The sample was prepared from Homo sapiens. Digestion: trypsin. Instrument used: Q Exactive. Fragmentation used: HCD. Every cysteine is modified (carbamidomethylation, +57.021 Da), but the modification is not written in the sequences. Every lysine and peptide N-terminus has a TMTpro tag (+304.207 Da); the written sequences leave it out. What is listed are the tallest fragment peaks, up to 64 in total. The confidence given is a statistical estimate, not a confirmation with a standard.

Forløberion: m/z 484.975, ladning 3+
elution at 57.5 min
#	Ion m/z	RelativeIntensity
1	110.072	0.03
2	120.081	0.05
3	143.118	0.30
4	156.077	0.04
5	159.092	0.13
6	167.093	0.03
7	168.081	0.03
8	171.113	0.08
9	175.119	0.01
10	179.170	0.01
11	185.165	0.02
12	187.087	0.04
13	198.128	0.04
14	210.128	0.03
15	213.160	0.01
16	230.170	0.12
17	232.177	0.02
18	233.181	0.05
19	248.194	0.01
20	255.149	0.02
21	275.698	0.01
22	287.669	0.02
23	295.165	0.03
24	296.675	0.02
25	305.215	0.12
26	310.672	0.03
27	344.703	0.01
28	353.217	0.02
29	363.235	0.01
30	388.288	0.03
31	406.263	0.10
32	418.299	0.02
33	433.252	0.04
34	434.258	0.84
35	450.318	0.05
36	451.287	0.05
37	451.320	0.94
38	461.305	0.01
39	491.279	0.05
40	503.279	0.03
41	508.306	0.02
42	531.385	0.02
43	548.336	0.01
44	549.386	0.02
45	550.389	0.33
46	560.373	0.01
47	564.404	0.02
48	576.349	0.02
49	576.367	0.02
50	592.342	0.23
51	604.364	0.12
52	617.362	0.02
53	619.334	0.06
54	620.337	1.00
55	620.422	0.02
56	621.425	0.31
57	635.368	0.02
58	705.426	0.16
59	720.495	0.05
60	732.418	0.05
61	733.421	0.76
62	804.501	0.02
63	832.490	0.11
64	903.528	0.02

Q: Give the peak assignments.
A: 451.32 y1 +K; 550.39 y2 +V; 275.70 y2++; 621.43 y3 +A; 720.50 y4 +V; 434.26 b1 +E; 620.34 b2 +W; 733.42 b3 +L; 832.49 b4 +V; 903.53 b5 +A; 406.26 a1; 592.34 a2; 705.43 a3; 143.12 int. VA-CO; 171.11 int. VA; 185.17 int. LV-CO; 213.16 int. LV; 159.09 imm W; 305.22 whole tag

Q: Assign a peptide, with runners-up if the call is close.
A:
- EWLVAVK | very strong

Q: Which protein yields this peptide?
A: Procollagen galactosyltransferase 1 (COLGALT1, Q8NBJ5), residues 103 to 109.

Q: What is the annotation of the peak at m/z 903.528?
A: The identity of the m/z 903.528 peak is b5: the first 5 residues (EWLVA), charge 1+.

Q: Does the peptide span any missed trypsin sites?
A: None present.